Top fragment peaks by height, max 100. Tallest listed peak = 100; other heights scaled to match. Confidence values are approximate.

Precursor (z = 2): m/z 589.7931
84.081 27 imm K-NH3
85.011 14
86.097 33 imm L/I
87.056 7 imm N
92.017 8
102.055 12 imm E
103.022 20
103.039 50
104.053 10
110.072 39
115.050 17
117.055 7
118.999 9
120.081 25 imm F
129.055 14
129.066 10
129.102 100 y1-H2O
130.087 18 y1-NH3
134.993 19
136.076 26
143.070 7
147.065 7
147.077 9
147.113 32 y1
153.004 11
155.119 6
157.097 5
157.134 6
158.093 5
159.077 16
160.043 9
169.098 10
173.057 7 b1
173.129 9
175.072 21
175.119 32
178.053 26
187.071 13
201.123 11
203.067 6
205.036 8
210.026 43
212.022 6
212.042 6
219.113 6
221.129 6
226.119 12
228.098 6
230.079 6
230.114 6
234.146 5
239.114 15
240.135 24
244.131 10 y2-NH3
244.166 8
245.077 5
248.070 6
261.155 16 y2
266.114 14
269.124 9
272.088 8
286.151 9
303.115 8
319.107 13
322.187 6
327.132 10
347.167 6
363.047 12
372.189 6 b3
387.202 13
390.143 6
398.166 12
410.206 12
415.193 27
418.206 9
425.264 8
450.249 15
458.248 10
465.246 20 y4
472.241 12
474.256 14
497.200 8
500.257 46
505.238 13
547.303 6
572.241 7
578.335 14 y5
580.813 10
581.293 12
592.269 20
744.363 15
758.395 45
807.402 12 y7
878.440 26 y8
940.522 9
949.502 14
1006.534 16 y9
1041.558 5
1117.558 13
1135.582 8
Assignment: (+43.01)-EKANDIGFNK
Estimated confidence: 85%
Could also be: something unlisted [15%]
Molecular formula: C50H79N15O18
Mass error: -0.9 ppm
Intensity explained: 26%
Cleavages seen: 7 of 9
Protein's organism: Saccharomyces cerevisiae

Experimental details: Organisms in this study: Chlamydomonas reinhardtii and Saccharomyces cerevisiae. The sample: material: cell lysate; medium: full medium with 2% glucose; extract: GFP-Trap co-immunoprecipitation, on-bead tryptic digest. The peptides come from proteins digested with trypsin. Measured on Q Exactive HF. These are deconvoluted peaks, so an ion of higher charge, the precursor included, can appear at its 1+ m/z.